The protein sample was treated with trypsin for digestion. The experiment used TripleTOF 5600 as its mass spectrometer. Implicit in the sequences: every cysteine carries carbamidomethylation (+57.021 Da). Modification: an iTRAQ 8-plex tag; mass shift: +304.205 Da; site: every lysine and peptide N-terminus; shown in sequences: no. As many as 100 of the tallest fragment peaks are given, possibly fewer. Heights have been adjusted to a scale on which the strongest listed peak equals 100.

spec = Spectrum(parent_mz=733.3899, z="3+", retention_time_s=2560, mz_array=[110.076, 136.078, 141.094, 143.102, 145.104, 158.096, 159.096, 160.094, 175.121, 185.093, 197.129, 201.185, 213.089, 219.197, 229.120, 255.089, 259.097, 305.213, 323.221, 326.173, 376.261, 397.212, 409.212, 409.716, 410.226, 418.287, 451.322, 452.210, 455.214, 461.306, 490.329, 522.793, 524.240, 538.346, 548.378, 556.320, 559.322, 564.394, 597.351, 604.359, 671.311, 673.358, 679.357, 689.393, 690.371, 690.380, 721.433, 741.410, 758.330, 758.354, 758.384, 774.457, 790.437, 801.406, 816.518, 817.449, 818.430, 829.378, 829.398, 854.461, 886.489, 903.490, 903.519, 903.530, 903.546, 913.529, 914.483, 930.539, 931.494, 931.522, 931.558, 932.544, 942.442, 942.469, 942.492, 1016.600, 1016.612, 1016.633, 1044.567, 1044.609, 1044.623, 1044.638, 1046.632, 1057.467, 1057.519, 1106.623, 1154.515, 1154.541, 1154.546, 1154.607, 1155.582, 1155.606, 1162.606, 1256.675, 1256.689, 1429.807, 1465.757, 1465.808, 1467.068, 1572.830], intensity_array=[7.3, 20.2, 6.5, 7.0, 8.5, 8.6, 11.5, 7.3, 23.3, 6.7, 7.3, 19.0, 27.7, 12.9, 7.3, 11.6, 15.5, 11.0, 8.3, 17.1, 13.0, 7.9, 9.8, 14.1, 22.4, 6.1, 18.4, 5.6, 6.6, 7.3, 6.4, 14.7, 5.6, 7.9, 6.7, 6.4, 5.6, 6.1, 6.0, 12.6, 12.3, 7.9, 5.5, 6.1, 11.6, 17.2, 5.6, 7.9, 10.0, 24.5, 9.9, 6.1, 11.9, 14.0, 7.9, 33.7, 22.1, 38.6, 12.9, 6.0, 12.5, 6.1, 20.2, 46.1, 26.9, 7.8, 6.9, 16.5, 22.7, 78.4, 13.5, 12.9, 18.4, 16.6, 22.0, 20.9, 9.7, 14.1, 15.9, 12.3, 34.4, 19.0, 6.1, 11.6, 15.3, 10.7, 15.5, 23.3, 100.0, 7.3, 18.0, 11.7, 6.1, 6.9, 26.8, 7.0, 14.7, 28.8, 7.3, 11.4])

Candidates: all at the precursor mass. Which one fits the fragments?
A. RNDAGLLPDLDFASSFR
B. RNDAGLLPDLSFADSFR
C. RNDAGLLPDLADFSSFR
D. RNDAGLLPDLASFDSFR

D
Looking at matched b and y ions, we get 11 for A, 12 for B, 12 for C and 14 for D.

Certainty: confident, 99%
Peaks accounted for:
mz,ion
175.121,y1
409.212,y3
524.240,y4
671.311,y5
758.354,y6
829.378,y7
942.469,y8
1154.546,y10
461.306,b1
690.380,b3
818.430,b5
931.522,b6
1044.609,b7
1256.689,b9
673.358,b3-NH3
801.406,b5-NH3
913.529,b6-H2O
914.483,b6-NH3
903.530,a6
1016.612,a7
305.213,cleaved tag